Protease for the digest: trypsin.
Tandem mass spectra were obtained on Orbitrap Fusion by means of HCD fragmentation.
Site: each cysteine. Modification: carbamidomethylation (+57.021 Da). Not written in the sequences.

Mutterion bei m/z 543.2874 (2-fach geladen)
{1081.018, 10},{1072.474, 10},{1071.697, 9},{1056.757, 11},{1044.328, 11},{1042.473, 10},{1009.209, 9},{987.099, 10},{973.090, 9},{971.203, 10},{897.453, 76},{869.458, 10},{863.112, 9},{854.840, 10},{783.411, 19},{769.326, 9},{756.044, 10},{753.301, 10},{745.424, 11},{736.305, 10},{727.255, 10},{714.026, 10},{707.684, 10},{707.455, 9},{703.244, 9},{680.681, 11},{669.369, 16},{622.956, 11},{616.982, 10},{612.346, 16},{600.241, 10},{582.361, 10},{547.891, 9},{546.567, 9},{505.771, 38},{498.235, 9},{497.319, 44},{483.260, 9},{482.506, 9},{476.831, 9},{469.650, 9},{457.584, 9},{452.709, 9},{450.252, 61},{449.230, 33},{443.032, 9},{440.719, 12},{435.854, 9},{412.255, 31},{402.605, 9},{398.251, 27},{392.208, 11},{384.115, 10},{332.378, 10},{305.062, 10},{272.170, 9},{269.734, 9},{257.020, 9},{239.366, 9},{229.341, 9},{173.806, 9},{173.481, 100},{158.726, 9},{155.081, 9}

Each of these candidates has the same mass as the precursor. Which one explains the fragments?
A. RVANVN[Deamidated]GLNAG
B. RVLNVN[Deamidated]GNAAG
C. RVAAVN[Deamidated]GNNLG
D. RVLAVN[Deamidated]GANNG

Best fit: C
Matched fragment ions of the b and y series: 1 for A, 2 for B, 9 for C and 1 for D.

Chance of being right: 99%
What each peak is:
b8²⁺ 392.208
b4 398.251
b9-NH3²⁺ 440.719
b9²⁺ 449.230
b5 497.319
b10²⁺ 505.771
b6 612.346
b7 669.369
b8 783.411
a9 869.458
b9 897.453